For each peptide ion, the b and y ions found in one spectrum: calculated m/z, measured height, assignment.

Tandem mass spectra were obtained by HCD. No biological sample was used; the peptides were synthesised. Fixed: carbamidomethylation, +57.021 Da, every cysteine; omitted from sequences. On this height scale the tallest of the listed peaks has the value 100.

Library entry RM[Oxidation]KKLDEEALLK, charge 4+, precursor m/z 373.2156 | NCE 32
147.113; 100 = y_1
187.144; 6 = y_3++
260.197; 90 = y_2
263.486; 3 = b_6+++
280.671; 10 = b_4++
304.144; 6 = b_2
306.501; 3 = b_7+++
337.213; 16 = b_5++
349.515; 3 = b_8+++
373.281; 52 = y_3
394.726; 26 = b_6++
396.240; 5 = y_10+++
432.239; 9 = b_3
444.318; 39 = y_4
445.251; 7 = y_11+++
459.247; 37 = b_7++
523.769; 16 = b_8++
559.287; 7 = b_9++
560.334; 7 = b_4
573.361; 5 = y_5
673.418; 6 = b_5
788.445; 2 = b_6

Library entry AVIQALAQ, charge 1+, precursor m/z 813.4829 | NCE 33
147.076; 22 = y_1
171.113; 25 = b_2
218.114; 27 = y_2
284.197; 32 = b_3
331.198; 7 = y_3
402.235; 7 = y_4
412.255; 38 = b_4
483.293; 100 = b_5
530.293; 6 = y_5
596.377; 21 = b_6
667.414; 6 = b_7

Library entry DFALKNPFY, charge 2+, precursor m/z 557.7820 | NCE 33
182.081; 40 = y_1
263.103; 68 = b_2
329.150; 18 = y_2
334.140; 37 = b_3
345.184; 2 = b_6++
426.202; 39 = y_3
447.224; 16 = b_4
540.245; 16 = y_4
575.319; 16 = b_5
668.340; 26 = y_5
689.362; 100 = b_6
781.424; 11 = y_6
786.414; 7 = b_7
852.461; 18 = y_7
933.483; 5 = b_8

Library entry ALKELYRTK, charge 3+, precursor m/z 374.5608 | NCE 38
147.113; 14 = y_1
185.128; 11 = b_2
248.160; 24 = y_2
284.166; 5 = y_4++
313.223; 1 = b_3
340.708; 6 = y_5++
404.262; 28 = y_3
405.229; 4 = y_6++
442.266; 8 = b_4
469.277; 9 = y_7++
567.325; 67 = y_4
680.409; 78 = y_5
809.452; 100 = y_6
937.547; 5 = y_7

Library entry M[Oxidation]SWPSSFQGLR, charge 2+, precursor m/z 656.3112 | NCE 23
175.119; 2 = y_1
235.075; 13 = b_2
345.224; 3 = y_3
421.154; 50 = b_3
446.238; 5 = y_8++
473.283; 2 = y_4
539.277; 17 = y_9++
620.352; 2 = y_5
707.383; 3 = y_6
794.416; 5 = y_7
891.468; 100 = y_8
1077.548; 8 = y_9
1164.580; 2 = y_10

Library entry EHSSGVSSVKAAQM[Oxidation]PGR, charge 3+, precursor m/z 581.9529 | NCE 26
267.109; 31 = b_2
329.193; 4 = y_3
354.141; 7 = b_3
437.732; 7 = y_8++
476.229; 2 = y_4
530.782; 4 = y_10++
535.267; 2 = b_11++
574.298; 16 = y_11++
604.287; 7 = y_5
623.832; 2 = y_12++
652.343; 16 = y_13++
675.324; 11 = y_6
695.859; 22 = y_14++
739.375; 100 = y_15++
746.361; 20 = y_7
771.327; 2 = b_8
870.395; 4 = b_9
874.456; 7 = y_8

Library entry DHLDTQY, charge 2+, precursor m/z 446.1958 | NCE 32
182.081; 78 = y_1
253.093; 100 = b_2
291.630; 2 = b_5++
366.177; 51 = b_3
481.204; 49 = b_4
582.252; 19 = b_5
710.310; 5 = b_6

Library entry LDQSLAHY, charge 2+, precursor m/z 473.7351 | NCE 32
182.081; 38 = y_1
229.118; 30 = b_2
252.134; 3 = y_4++
319.140; 100 = y_2
357.177; 6 = b_3
390.177; 45 = y_3
444.209; 4 = b_4
503.261; 19 = y_4
590.293; 46 = y_5
718.352; 23 = y_6
765.389; 3 = b_7
833.379; 66 = y_7